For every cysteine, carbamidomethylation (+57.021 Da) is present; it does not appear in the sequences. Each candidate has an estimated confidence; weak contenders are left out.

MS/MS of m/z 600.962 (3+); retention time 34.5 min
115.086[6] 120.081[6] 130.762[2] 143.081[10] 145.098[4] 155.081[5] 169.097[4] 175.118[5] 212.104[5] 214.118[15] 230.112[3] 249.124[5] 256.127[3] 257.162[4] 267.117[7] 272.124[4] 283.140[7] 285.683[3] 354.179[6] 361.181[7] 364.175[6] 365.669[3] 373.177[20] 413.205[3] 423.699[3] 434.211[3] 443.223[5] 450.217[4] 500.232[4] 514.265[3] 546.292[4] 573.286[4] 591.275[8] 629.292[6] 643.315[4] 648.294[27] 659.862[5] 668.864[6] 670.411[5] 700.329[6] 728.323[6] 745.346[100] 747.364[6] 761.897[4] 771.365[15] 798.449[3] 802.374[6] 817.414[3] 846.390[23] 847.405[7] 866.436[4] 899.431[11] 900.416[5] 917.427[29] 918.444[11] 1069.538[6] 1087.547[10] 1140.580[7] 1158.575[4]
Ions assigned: y1 +R (175.118) | y3 +GE (361.181) | y5 +TE (591.275) | y6 +G (648.294) | y7 +P (745.346) | y7(2+) (373.177) | y8 +T (846.390) | y8(2+) (423.699) | y9 +A (917.427) | y11 +GI (1087.547) | y12 +A (1158.575) | b2 +AA (143.081) | b3 +A (214.118) | b6 +ASA (443.223) | b7 +A (514.265) | b8 +E (643.315) | b10 +AG (771.365) | y7-NH3 (728.323) | y7-H2O(2+) (364.175) | y9-H2O (899.431) | y9-NH3 (900.416) | y9-H2O(2+) (450.217) | y11-H2O (1069.538) | y12-H2O (1140.580) | b5-H2O (354.179) | b11-H2O (866.436) | a2 (115.086) | int. PG (155.081) | int. AAS-H2O (212.104) | int. AAS (230.112) | int. TPG (256.127) | int. AAE (272.124)
Peptide candidates:
1) AAAASAAEAGIATPGTEGER: very strong
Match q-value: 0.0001
Order not shown by the fragments: A4-A6, T16-E17, G18-E19

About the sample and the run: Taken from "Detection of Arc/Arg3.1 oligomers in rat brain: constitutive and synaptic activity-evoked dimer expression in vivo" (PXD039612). Species of origin: Rattus norvegicus. Digestion of the proteins employed trypsin. The mass spectrometer used was Orbitrap Exploris 480, with HCD as the fragmentation method.